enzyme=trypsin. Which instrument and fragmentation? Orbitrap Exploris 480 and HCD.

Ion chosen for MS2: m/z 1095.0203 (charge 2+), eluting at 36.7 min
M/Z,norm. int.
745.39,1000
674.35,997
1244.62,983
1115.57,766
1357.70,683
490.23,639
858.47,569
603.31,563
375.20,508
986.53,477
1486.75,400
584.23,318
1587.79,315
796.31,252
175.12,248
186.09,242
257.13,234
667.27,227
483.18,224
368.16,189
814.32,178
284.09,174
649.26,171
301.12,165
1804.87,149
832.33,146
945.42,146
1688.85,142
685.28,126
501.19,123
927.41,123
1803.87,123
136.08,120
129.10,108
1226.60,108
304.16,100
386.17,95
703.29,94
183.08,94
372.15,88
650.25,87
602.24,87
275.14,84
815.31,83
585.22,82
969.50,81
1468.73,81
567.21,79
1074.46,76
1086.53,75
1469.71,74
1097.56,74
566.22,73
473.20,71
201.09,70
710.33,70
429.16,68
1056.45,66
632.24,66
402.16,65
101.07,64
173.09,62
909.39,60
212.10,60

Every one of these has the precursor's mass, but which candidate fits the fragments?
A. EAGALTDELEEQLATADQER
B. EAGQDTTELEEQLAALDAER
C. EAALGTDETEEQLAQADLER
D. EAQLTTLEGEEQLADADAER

Select B (EAGQDTTELEEQLAALDAER). b and y ions matched in the spectrum: 3 for A, 24 for B, 4 for C and 5 for D.

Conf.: firm, 99%
Peak identities: 175.12 [y(1)] | 304.16 [y(2)] | 375.20 [y(3)] | 490.23 [y(4)] | 603.31 [y(5)] | 674.35 [y(6)] | 745.39 [y(7)] | 858.47 [y(8)] | 986.53 [y(9)] | 1115.57 [y(10)] | 1244.62 [y(11)] | 1357.70 [y(12)] | 1486.75 [y(13)] | 1587.79 [y(14)] | 1688.85 [y(15)] | 1803.87 [y(16)] | 201.09 [b(2)] | 386.17 [b(4)] | 501.19 [b(5)] | 602.24 [b(6)] | 703.29 [b(7)] | 832.33 [b(8)] | 945.42 [b(9)] | 1074.46 [b(10)] | 473.20 [y(4)-17] | 969.50 [y(9)-17] | 1097.56 [y(10)-18] | 1226.60 [y(11)-18] | 1468.73 [y(13)-18] | 1469.71 [y(13)-17] | 183.08 [b(2)-18] | 368.16 [b(4)-18] | 483.18 [b(5)-18] | 584.23 [b(6)-18] | 685.28 [b(7)-18] | 814.32 [b(8)-18] | 815.31 [b(8)-17] | 927.41 [b(9)-18] | 1056.45 [b(10)-18] | 173.09 [a(2)] | 186.09 [internal GQ] | 257.13 [internal AGQ] | 301.12 [internal GQD] | 372.15 [internal AGQD] | 402.16 [internal GQDT] | 101.07 [immonium Q] | 1804.87 [y(16)+i]